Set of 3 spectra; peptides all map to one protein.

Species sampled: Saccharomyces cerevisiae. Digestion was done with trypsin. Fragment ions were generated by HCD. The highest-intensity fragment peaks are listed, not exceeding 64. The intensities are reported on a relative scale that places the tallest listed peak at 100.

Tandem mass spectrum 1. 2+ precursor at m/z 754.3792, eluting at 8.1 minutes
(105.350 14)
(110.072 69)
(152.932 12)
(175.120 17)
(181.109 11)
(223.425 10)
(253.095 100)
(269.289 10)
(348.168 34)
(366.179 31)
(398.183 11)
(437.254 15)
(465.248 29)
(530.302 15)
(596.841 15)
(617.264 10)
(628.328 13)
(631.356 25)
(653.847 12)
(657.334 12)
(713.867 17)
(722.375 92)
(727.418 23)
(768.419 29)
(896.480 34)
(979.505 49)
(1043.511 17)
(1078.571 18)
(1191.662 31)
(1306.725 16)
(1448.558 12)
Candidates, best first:
* HDLVM(ox)QHTLQNR [very high, 99%]
Fragment assignments:
| m/z | ion |
|---|---|
| 175.120 | y1+ |
| 631.356 | y5+ |
| 768.419 | y6+ |
| 896.480 | y7+ |
| 1043.511 | y8+ |
| 253.095 | b2+ |
| 366.179 | b3+ |
| 465.248 | b4+ |
| 1191.662 | y10-CH4SO+ |
| 348.168 | b3-H2O+ |
| 437.254 | a4+ |
| 722.375 | prec-CH4SO++ |
| 110.072 | H immonium |

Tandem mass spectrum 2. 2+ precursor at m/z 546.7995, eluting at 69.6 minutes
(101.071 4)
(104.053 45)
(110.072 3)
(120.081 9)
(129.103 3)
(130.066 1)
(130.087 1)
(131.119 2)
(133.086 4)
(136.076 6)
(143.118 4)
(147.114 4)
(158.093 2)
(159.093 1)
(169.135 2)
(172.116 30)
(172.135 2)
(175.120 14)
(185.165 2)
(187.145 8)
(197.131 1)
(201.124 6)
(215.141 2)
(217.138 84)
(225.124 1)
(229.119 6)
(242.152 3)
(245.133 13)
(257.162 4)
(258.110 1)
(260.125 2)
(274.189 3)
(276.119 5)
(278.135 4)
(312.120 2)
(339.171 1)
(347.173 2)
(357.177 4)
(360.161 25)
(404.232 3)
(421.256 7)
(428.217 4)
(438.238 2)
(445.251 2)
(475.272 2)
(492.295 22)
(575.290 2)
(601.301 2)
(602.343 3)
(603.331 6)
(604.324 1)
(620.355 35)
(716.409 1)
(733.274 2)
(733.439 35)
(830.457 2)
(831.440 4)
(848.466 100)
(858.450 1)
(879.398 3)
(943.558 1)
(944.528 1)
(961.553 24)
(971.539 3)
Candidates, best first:
* MLDLQAFVR [very high, 99%]
Fragment assignments:
| m/z | ion |
|---|---|
| 175.120 | y1+ |
| 274.189 | y2+ |
| 421.256 | y3+ |
| 492.295 | y4+ |
| 620.355 | y5+ |
| 733.439 | y6+ |
| 848.466 | y7+ |
| 961.553 | y8+ |
| 245.133 | b2+ |
| 360.161 | b3+ |
| 601.301 | b5+ |
| 158.093 | y1-NH3+ |
| 257.162 | y2-NH3+ |
| 404.232 | y3-NH3+ |
| 475.272 | y4-NH3+ |
| 603.331 | y5-NH3+ |
| 716.409 | y6-NH3+ |
| 830.457 | y7-H2O+ |
| 831.440 | y7-NH3+ |
| 944.528 | y8-NH3+ |
| 217.138 | a2+ |
| 201.124 | LD-CO internal |
| 229.119 | LD internal |
| 242.152 | LQ internal |
| 347.173 | QAF internal |
| 357.177 | DLQ internal |
| 428.217 | DLQA internal |
| 101.071 | Q immonium |
| 104.053 | M immonium |
| 120.081 | F immonium |

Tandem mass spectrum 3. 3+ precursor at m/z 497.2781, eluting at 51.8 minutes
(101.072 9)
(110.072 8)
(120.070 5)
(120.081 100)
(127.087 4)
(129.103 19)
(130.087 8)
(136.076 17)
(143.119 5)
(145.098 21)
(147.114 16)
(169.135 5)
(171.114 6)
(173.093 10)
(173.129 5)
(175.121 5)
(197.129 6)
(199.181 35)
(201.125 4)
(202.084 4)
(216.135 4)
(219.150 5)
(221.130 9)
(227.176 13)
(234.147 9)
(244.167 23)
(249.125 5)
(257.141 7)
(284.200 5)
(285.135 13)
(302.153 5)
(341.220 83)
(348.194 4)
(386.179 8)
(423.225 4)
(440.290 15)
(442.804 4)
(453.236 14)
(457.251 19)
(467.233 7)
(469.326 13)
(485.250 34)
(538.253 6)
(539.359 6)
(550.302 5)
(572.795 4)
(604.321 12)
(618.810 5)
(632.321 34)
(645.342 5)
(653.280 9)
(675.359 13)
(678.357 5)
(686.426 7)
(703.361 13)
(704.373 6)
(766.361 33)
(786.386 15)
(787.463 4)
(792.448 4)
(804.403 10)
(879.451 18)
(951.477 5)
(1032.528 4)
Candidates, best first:
* RDGGVFATFVVPPK [very high, 99%]
Fragment assignments:
| m/z | ion |
|---|---|
| 147.114 | y1+ |
| 244.167 | y2+ |
| 341.220 | y3+ |
| 171.114 | y3++ |
| 440.290 | y4+ |
| 539.359 | y5+ |
| 686.426 | y6+ |
| 386.179 | b4+ |
| 485.250 | b5+ |
| 632.321 | b6+ |
| 703.361 | b7+ |
| 804.403 | b8+ |
| 951.477 | b9+ |
| 129.103 | y1-H2O+ |
| 130.087 | y1-NH3+ |
| 467.233 | b5-H2O+ |
| 786.386 | b8-H2O+ |
| 1032.528 | b10-H2O+ |
| 457.251 | a5+ |
| 604.321 | a6+ |
| 675.359 | a7+ |
| 145.098 | AT-CO internal |
| 169.135 | VP-CO internal |
| 173.093 | AT internal |
| 197.129 | VP internal |
| 221.130 | TF-CO internal |
| 249.125 | TF internal |
| 348.194 | TFV internal |
| 120.081 | F immonium |
Likely co-fragmented peptide: ILLDDFEK, charge 2, m/z 496.77; its peaks: b2+ 227.176, y3+ 423.225, y4+ 538.253, y5+ 653.280, y6+ 766.361, y7+ 879.451

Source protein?
Mitochondrial escape protein 2 (YME2, P32843).

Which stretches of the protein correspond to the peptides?
RDGGVFATFVVPPK (136-149), HDLVMQHTLQNR (394-405), MLDLQAFVR (660-668).

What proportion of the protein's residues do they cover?
35 of its 850 residues (4%).